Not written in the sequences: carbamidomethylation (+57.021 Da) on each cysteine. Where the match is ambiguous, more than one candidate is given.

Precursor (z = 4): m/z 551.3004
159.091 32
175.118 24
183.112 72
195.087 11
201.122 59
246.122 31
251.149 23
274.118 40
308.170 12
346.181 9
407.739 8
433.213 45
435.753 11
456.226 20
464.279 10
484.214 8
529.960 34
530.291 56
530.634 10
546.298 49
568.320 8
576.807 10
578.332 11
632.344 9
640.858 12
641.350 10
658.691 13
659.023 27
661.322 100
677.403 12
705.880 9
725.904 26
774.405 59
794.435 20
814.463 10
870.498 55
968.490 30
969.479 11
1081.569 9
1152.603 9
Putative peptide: EVSWLHGLKALGHLDLSGNR
Est. probability: 99%
Lower-ranked matches: none in contention
Molecular formula: C98H156N30O28
Precursor error: +0.9 ppm
Taxon: Homo sapiens
Precursor neutral mass: 2201.172 Da
Peak assignments: 661.32 -> y6, 774.41 -> y7, 201.12 -> a2, 530.29 -> y15+++ M+1, 546.30 -> y5, 433.21 -> y4, 274.12 -> internal SW, 529.96 -> y15+++, 159.09 -> immonium W, 246.12 -> internal SW-CO, 968.49 -> y9, 659.02 -> y18+++ M+1, 725.90 -> y14++, 175.12 -> y1, 251.15 -> internal LH, 794.44 -> y15++, 658.69 -> y18+++, 640.86 -> y12++, 308.17 -> internal LHG, 195.09 -> internal HG, 576.81 -> y11++, 346.18 -> y3, 632.34 -> y12-NH3++, 1081.57 -> y10, 1152.60 -> y11, 705.88 -> b13-H2O++, 484.21 -> b4-H2O

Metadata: This sample is of Homo sapiens origin. Sample conditions: material: urine; method: MStern blot, Q Exactive, 75 min gradient, DDA. How were the ions fragmented? By HCD.